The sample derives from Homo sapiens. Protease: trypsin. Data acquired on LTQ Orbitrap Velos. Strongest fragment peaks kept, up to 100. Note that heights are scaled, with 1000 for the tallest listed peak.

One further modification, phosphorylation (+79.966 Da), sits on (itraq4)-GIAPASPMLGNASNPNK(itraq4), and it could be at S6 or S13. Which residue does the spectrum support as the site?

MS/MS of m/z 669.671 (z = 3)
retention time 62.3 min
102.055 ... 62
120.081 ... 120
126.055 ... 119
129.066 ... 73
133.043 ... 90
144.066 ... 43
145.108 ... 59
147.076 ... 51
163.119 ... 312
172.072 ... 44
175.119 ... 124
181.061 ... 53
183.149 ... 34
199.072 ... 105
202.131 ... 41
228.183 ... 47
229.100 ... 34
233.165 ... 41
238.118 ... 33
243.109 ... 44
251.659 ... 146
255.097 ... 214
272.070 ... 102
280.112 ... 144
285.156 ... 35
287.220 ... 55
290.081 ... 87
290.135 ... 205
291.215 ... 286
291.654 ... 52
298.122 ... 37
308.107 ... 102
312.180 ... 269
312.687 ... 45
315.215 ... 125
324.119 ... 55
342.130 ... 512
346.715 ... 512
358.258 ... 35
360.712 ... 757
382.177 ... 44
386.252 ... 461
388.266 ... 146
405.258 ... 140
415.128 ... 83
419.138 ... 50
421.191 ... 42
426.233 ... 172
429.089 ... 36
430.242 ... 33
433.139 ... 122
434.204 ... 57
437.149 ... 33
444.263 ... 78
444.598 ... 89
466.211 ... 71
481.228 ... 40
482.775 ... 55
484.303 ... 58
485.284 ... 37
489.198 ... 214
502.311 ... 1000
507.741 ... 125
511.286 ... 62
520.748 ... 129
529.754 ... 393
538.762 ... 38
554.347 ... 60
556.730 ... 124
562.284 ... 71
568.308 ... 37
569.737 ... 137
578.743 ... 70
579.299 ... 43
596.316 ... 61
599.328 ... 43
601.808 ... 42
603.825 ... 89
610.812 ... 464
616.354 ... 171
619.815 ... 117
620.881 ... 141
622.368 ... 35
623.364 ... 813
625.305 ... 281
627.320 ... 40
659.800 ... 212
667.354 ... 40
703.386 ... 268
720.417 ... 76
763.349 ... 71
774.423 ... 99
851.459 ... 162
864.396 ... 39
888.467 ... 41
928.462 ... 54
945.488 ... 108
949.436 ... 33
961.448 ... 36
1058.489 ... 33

The modification sits at S6, so the peptide is (itraq4)-GIAPAS(ph)PMLGNASNPNK(itraq4). The evidence from y5 at 703.386, y6 at 774.423 and y8 at 945.488 fits S6 and not S13.

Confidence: almost certain
Interpreted peaks: tag ion at 145.11; b1 at 202.13; internal GNA at 243.11; y3(2+) at 251.66; internal LGN at 285.16; a2 at 287.22; y1 at 291.22; b2 at 315.22; a3 at 358.26; b3 at 386.25; y2 at 405.26; y3-H2O at 484.30; y3-NH3 at 485.28; y3 at 502.31; b5 at 554.35; y4-NH3 at 599.33; y4 at 616.35; b6-H3PO4 at 623.36; y5 at 703.39; b7-H3PO4 at 720.42; y6 at 774.42; b8-H3PO4 at 851.46; y7 at 888.47; y8-NH3 at 928.46; y8 at 945.49; b8 at 949.44